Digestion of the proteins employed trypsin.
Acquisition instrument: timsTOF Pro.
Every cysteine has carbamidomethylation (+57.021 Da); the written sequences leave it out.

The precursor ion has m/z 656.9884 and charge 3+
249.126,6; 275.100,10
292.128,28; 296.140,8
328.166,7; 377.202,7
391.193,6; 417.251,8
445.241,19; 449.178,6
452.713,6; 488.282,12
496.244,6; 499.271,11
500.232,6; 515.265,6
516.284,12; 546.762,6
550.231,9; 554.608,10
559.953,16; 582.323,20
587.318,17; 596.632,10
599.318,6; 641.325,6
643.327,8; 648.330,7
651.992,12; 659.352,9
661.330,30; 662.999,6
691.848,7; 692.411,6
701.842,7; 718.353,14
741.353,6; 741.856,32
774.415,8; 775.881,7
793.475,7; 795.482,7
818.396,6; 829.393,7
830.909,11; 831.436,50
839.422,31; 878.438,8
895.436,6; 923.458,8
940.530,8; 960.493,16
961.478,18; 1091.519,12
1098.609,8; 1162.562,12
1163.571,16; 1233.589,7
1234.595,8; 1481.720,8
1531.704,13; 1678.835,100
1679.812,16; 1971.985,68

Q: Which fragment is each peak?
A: y3 +TEK (377.20), y5 +FH (661.33), y6 +I (774.42), y7 +G (831.44), y8 +E (960.49), y9 +M (1091.52), y10 +A (1162.56), y11 +A (1233.59), y13 +TF (1481.72), y13(2+) (741.35), y15(2+) +PV (839.42), b2 +YQ (292.13), b8 (878.44), y4-H2O (496.24), y4-NH3(2+) (249.13), y5-H2O (643.33), y15-NH3(2+) (830.91), b2-NH3 (275.10), b6-H2O (718.35), internal PVTF (445.24), internal PVTFA (516.28), internal PVTFAA (587.32), y10 isotope (1163.57), y11 isotope (1234.60)

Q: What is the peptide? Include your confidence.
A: YQPVTFAAMEGIFHTEK (prob. 99%)